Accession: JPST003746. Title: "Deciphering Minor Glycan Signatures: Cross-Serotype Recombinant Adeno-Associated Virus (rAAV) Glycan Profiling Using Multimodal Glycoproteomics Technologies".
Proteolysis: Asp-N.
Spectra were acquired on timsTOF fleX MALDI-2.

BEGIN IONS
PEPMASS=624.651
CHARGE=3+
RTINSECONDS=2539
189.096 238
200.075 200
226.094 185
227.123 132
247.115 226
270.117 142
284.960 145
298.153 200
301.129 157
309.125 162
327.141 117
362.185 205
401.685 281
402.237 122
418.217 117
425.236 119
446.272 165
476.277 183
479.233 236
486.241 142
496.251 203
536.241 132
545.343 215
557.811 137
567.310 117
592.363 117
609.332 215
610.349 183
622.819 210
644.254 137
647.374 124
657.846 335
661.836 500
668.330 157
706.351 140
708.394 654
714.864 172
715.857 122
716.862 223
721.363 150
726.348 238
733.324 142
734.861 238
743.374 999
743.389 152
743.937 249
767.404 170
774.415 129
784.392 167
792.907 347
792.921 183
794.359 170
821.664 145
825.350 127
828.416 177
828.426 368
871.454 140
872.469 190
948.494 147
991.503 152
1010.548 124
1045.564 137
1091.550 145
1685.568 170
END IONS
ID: ESAVGNAESRYVLTGRY
Estimated probability: 90%
PTMs: none; Formula: C80H126N24O28; Share of listed intensity explained: 33%; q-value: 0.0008; Observed mass: 1870.931 Da; Specificity: one end was not made by the enzyme; Order not fixed by the main ion series: E1-S2, A7-R10, T14-Y17
Peak annotations: 743.374: y13++, 708.394: y6, 828.426: y15++, 792.907: y14++, 657.846: y11++, 734.861: y13-NH3++, 609.332: y5, 496.251: y4, 714.864: y12++, 784.392: y14-NH3++, 706.351: y12-NH3++, 871.454: y7, 536.241: int(ESRY), 1010.548: y8-NH3